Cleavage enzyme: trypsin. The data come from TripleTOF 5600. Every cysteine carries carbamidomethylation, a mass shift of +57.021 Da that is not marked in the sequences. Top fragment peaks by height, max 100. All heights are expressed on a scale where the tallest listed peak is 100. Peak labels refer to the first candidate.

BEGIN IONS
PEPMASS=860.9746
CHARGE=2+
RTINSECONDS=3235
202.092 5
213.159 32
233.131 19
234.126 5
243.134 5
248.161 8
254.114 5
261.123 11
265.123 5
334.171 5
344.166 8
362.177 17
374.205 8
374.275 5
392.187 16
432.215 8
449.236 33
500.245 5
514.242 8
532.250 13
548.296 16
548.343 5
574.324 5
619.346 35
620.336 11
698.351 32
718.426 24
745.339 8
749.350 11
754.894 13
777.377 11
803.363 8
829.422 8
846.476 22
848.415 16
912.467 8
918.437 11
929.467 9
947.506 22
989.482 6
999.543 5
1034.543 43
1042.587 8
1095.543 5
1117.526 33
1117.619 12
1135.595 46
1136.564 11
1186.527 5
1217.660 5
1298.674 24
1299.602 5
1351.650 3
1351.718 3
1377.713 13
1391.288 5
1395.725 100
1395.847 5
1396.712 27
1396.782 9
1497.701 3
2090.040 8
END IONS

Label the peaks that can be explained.
b2 at 213.16 | y2 at 248.16 | internal-PY at 261.12 | internal-LPY at 374.21 | y4-NH3 at 432.22 | y4 at 449.24 | y5 at 548.30 | y6 at 619.35 | y13++ at 698.35 | y14++ at 754.89 | y8 at 846.48 | y9 at 947.51 | y10 at 1034.54 | y11 at 1135.60 | y12 at 1298.67 | y13-H2O at 1377.71 | y13 at 1395.73

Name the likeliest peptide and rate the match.
  VLLPYTSTQVAVSNTK | 99%

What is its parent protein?
Zgc:162396 (LOC110520216, A0A8C7QAS6), residues 166 to 181.